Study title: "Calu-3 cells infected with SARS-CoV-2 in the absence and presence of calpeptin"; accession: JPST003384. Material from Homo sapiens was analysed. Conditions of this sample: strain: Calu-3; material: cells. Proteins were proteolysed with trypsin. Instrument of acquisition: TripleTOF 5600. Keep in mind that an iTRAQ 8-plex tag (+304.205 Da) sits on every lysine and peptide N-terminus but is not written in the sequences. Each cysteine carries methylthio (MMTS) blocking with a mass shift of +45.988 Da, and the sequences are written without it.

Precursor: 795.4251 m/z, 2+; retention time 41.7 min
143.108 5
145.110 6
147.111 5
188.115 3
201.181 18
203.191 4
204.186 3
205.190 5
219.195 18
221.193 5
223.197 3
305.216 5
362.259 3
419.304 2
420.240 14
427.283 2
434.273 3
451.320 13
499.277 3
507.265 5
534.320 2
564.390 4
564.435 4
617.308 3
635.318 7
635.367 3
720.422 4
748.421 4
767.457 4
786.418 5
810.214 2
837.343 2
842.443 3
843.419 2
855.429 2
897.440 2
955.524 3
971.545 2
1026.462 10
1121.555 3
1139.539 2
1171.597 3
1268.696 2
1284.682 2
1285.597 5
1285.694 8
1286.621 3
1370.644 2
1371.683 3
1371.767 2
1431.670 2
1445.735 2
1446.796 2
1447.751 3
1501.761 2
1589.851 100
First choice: DSQICELK
Conf.: almost certain
Other possibilities: none
Mods: only the fixed ones
Calculated mass: 1588.8414 Da
Explained intensity: 52%
Bond coverage: 6 of 7
Peak labels: 451.320 = y1 | 842.443 = y4 | 955.524 = y5 | 420.240 = b1 | 507.265 = b2 | 635.318 = b3 | 748.421 = b4 | 1026.462 = b6 | 1139.539 = b7 | 617.308 = b3-H2O | 720.422 = a4 | 786.418 = p-H2O++ | 1589.851 = p